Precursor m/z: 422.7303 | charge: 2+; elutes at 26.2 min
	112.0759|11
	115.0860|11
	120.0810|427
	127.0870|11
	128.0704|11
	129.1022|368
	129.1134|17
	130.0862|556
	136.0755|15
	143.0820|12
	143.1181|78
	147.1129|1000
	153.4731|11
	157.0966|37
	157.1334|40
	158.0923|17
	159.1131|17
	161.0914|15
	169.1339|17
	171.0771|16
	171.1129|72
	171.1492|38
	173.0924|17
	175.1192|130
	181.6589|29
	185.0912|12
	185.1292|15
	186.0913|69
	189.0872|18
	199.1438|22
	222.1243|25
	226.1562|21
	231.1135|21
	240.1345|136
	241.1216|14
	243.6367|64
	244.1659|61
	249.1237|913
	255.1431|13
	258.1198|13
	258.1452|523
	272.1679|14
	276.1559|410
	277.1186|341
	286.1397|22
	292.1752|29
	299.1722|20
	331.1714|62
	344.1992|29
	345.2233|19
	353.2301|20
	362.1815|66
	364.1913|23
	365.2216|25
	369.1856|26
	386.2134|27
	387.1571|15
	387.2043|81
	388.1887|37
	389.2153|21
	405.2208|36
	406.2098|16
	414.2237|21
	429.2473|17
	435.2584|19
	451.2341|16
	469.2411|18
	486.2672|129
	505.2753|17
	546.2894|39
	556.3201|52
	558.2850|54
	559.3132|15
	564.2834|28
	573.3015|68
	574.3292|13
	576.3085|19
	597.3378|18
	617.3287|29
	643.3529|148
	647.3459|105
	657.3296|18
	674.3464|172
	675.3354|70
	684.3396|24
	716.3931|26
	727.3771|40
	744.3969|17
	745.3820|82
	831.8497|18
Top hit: VATSPVDR
Probability correct: 90%
Chemical formula: C35H61N11O13 | Explained intensity: 13% | Bonds covered: 6 of 7 | Protein's organism: Mycobacterium tuberculosis | Neutral mass: 843.446 Da
Identified fragments:
175.1192	y1
389.2153	y3
486.2672	y4
243.6367	y4++
573.3015	y5
674.3464	y6
745.3820	y7
171.1129	b2
158.0923	y1-NH3
469.2411	y4-NH3
727.3771	y7-H2O
364.1913	y7-H2O++
143.1181	a2
244.1659	a3
129.1134	imm R

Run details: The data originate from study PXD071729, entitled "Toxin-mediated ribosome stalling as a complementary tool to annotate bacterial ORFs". In terms of species, the sample is from Mycobacterium tuberculosis H37Rv. Digestion of the proteins employed trypsin. Instrument for these spectra: Orbitrap Eclipse.